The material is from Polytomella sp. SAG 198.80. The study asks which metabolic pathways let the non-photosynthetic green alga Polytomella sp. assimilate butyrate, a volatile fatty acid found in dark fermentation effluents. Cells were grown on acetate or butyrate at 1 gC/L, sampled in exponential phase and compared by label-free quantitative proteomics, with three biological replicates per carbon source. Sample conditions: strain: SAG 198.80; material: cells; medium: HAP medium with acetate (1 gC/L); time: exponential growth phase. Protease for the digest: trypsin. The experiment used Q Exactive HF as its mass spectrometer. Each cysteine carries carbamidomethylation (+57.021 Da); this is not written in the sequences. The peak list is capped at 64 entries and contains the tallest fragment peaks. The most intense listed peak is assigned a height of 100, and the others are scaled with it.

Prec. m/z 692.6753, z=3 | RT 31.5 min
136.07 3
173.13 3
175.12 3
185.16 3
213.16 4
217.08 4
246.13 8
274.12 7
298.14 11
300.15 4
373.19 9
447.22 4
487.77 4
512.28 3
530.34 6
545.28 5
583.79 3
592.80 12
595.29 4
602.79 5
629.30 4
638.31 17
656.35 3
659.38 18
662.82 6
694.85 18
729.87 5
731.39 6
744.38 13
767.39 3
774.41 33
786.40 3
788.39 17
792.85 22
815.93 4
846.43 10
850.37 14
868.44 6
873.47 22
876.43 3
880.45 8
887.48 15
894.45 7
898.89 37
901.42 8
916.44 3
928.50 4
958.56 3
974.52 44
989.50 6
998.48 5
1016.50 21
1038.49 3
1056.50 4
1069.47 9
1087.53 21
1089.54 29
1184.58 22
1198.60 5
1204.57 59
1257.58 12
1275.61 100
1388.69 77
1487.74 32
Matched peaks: 175.12 y1 +R | 530.34 y4 +NKI | 659.38 y5 +E | 774.41 y6 +D | 873.47 y7 +V | 974.52 y8 +T | 487.77 y8^2 | 1089.54 y9 +D | 545.28 y9^2 | 1204.57 y10 +D | 602.79 y10^2 | 1275.61 y11 +A | 638.31 y11^2 | 1388.69 y12 +L | 694.85 y12^2 | 1487.74 y13 +V | 744.38 y13^2 | 217.08 b2 +DT | 629.30 y11-H2O^2 | 298.14 b3-H2O | 185.16 int. IV-CO | 213.16 int. IV | 246.13 int. CI-CO | 274.12 int. CI | 300.15 int. LAD | 373.19 int. VCI
Best candidate: DTVCIVLADDTVDENKIR
Certainty: 99%
Other possibilities: none in contention
Calculated mass: 2075.0205 Da; Order not fixed by the main ion series: D1-T2, V3-I5, N15-I17